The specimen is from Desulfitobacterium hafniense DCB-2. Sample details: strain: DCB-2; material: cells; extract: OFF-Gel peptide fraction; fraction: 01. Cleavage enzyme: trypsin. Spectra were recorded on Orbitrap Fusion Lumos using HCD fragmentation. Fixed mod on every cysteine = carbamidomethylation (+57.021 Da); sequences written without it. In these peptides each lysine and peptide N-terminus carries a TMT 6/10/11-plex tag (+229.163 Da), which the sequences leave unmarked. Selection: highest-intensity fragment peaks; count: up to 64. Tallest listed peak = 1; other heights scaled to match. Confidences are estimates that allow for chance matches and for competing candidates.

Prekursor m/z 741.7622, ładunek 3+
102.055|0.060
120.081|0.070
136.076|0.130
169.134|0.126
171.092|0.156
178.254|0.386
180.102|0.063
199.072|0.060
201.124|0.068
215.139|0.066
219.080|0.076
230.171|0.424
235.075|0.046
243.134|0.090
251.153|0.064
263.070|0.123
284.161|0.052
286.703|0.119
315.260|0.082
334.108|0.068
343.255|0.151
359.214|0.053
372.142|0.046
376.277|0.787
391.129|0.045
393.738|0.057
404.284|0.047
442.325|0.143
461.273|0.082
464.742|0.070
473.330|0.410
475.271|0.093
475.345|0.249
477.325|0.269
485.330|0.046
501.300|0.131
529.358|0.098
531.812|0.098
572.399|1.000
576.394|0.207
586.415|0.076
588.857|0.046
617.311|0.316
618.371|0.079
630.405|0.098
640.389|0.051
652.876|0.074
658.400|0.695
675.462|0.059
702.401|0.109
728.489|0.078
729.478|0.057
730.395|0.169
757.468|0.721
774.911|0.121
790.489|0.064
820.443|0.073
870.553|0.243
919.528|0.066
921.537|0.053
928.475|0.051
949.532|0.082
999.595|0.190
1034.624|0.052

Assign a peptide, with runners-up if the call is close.
1. RN[Deamidated]ALTYLLEEDVVTK 99%

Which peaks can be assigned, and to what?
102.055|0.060 [E immonium]
120.081|0.070 [unassigned]
136.076|0.130 [Y immonium]
169.134|0.126 [unassigned]
171.092|0.156 [unassigned]
178.254|0.386 [unassigned]
180.102|0.063 [unassigned]
199.072|0.060 [unassigned]
201.124|0.068 [unassigned]
215.139|0.066 [unassigned]
219.080|0.076 [unassigned]
230.171|0.424 [cleaved tag]
235.075|0.046 [unassigned]
243.134|0.090 [unassigned]
251.153|0.064 [b2++]
263.070|0.123 [unassigned]
284.161|0.052 [unassigned]
286.703|0.119 [unassigned]
315.260|0.082 [unassigned]
334.108|0.068 [unassigned]
343.255|0.151 [unassigned]
359.214|0.053 [unassigned]
372.142|0.046 [unassigned]
376.277|0.787 [y1]
391.129|0.045 [unassigned]
393.738|0.057 [b5++]
404.284|0.047 [unassigned]
442.325|0.143 [unassigned]
461.273|0.082 [unassigned]
464.742|0.070 [unassigned]
473.330|0.410 [unassigned]
475.271|0.093 [b6++]
475.345|0.249 [unassigned]
477.325|0.269 [y2]
485.330|0.046 [unassigned]
501.300|0.131 [b2]
529.358|0.098 [unassigned]
531.812|0.098 [b7++]
572.399|1.000 [unassigned]
576.394|0.207 [y3]
586.415|0.076 [unassigned]
588.857|0.046 [unassigned]
617.311|0.316 [unassigned]
618.371|0.079 [unassigned]
630.405|0.098 [unassigned]
640.389|0.051 [unassigned]
652.876|0.074 [b9++]
658.400|0.695 [unassigned]
675.462|0.059 [y4]
702.401|0.109 [unassigned]
728.489|0.078 [unassigned]
729.478|0.057 [unassigned]
730.395|0.169 [unassigned]
757.468|0.721 [unassigned]
774.911|0.121 [b11++]
790.489|0.064 [y5]
820.443|0.073 [unassigned]
870.553|0.243 [unassigned]
919.528|0.066 [y6]
921.537|0.053 [a6]
928.475|0.051 [unassigned]
949.532|0.082 [b6]
999.595|0.190 [unassigned]
1034.624|0.052 [unassigned]

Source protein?
Large ribosomal subunit protein bL17 (rplQ, B8G1Z5), residues 60 to 74.

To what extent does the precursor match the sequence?
That is an error of +3.8 ppm, since the calculated m/z is 741.7594.

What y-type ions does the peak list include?
y1, y2, y3, y4, y5 and y6.

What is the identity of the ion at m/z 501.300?
m/z 501.300 is b2: the first 2 residues (RN), charge 1+.